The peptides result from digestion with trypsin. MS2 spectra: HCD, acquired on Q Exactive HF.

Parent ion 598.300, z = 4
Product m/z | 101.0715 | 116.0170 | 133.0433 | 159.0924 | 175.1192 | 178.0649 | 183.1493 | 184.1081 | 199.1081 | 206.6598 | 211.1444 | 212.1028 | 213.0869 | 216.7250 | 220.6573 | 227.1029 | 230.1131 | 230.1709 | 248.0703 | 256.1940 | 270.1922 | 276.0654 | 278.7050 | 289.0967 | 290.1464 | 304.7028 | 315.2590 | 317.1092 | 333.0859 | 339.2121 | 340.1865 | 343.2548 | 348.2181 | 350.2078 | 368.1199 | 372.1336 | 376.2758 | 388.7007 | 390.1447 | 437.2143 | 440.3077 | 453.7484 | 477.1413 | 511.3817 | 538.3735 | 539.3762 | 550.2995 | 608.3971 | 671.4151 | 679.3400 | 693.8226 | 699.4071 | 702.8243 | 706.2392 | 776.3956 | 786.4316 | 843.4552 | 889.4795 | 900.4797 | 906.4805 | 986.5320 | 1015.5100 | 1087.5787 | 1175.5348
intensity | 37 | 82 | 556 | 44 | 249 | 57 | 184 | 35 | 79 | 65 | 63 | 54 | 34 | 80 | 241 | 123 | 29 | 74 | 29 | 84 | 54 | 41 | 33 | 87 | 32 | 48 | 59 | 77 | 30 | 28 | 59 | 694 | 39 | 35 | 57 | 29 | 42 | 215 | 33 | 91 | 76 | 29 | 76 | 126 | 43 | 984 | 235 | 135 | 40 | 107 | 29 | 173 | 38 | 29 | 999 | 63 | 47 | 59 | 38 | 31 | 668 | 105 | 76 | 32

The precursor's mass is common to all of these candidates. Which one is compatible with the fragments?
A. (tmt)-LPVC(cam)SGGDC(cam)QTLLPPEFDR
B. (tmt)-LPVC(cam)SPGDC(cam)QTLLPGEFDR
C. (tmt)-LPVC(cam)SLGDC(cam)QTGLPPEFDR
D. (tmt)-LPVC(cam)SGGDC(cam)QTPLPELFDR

(tmt)-LPVC(cam)SGGDC(cam)QTPLPELFDR (D). The b and y ion matches total 14 for A, 8 for B, 8 for C and 19 for D.

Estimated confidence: 0.99
Fragment matches: 175.1192 [y1] | 290.1464 [y2] | 437.2143 [y3] | 550.2995 [y4] | 679.3400 [y5] | 776.3956 [y6] | 388.7007 [y6 2+] | 889.4795 [y7] | 986.5320 [y8] | 1087.5787 [y9] | 343.2548 [b1] | 440.3077 [b2] | 539.3762 [b3] | 699.4071 [b4] | 786.4316 [b5] | 843.4552 [b6] | 900.4797 [b7] | 1015.5100 [b8] | 1175.5348 [b9] | 315.2590 [a1] | 511.3817 [a3] | 671.4151 [a4] | 183.1493 [int. PL-CO] | 199.1081 [int. TP] | 211.1444 [int. PL] | 212.1028 [int. QT-H2O] | 227.1029 [int. PE] | 230.1131 [int. QT] | 248.0703 [int. C(cam)S] | 276.0654 [int. DC(cam)] | 289.0967 [int. C(cam)Q] | 317.1092 [int. SGGD] | 333.0859 [int. GDC(cam)] | 340.1865 [int. LPE] | 372.1336 [int. C(cam)QT-H2O] | 390.1447 [int. C(cam)QT] | 101.0715 [Imm-Q] | 133.0433 [Imm-C(cam)] | 230.1709 [whole tag]